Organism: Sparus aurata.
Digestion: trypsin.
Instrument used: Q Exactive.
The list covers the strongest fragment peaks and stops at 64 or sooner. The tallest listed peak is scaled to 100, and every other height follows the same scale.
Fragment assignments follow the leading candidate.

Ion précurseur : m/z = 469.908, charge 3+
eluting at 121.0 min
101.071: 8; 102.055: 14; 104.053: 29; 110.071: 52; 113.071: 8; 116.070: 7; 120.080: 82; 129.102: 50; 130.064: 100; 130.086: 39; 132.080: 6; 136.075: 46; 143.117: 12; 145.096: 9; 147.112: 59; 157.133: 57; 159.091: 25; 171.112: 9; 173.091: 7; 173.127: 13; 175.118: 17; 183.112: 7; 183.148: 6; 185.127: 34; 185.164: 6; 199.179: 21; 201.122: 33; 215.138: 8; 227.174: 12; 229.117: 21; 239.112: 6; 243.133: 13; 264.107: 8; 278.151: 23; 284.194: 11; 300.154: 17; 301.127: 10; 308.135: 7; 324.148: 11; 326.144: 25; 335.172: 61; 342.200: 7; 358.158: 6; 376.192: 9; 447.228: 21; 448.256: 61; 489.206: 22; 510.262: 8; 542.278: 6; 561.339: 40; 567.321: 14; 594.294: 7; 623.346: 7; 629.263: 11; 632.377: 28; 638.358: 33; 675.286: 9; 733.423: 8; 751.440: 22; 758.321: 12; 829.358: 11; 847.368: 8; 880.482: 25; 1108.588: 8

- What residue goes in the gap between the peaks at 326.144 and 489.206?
  That is a gap of 163.062, so it matches tyrosine (Y) (residue mass 163.063).

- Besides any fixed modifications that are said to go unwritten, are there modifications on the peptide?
  None to report.

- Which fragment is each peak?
  y1 147.112; y2 278.151; y3 335.172; y4 448.256; y5 561.339; y6 632.377; y7 733.423; b3 326.144; b4 489.206; b5 675.286; b7 847.368; y1-18 129.102; y1-17 130.086; b3-18 308.135; b6-18 758.321; b7-18 829.358; internal LG-28 143.117; internal TA-28 145.096; internal LG 171.112; internal TA 173.091; internal LL-28 199.179; internal LL 227.174; internal TH 239.112; internal LLG 284.194; internal HY 301.127; imm. M 104.053; imm. H 110.071; imm. Y 136.075; imm. W 159.091

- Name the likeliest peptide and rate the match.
  STHYWTALLGMK (0.99)
Probably co-isolated: LALDIEIATYRK [z=3] - b2 185.127; y4 567.321; y5 638.358; y6 751.440; y7 880.482; y9 1108.588